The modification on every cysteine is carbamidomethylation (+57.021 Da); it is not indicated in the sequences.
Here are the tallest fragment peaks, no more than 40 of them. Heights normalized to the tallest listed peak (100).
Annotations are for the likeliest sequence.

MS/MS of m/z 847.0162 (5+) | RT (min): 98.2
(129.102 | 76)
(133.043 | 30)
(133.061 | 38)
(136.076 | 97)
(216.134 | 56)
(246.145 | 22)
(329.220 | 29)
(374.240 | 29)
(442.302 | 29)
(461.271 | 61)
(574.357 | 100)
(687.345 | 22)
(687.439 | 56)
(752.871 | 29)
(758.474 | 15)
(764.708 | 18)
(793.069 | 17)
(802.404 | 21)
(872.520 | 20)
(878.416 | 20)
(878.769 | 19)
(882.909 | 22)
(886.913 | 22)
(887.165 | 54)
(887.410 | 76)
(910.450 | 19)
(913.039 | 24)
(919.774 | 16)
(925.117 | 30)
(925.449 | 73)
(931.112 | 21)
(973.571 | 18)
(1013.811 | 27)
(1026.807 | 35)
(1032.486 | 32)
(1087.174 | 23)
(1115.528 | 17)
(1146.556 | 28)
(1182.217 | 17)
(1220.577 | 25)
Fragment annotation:
133.06  y1 +N
246.15  y2 +L
374.24  y3 +K
461.27  y4 +S
574.36  y5 +I
687.44  y6 +I
758.47  y7 +A
872.52  y8 +N
973.57  y9 +T
752.87  b12++
1146.56  b20++
764.71  b20+++
802.40  b21+++ +L
931.11  b26+++
1032.49  b29+++ +CSG
1182.22  b33+++
216.13  int. KS
329.22  int. KSL
442.30  int. IISK
133.04  imm(C(cam))
136.08  imm(Y)
Proposed peptide: DRVQNACYEVLREGKSLTGDLGGNGTCSGYTNAIISKLN (confidence 90%)
Modified residues: only the fixed ones; Calculated monoisotopic mass: 4230.0434 Da; Intensity explained: 55%; Organism: Trichoplusia ni; Residues the ladder does not order: D1-R12, E13-D20, G22-T26, C27-G29

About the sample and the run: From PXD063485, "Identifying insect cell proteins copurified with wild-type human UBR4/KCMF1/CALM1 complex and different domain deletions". The sample was taken from Trichoplusia ni. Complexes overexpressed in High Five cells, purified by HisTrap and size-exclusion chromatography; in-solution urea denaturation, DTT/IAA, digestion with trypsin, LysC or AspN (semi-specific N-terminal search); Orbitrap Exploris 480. Digested with Asp-N. Run on Orbitrap Exploris 480, fragmented with HCD.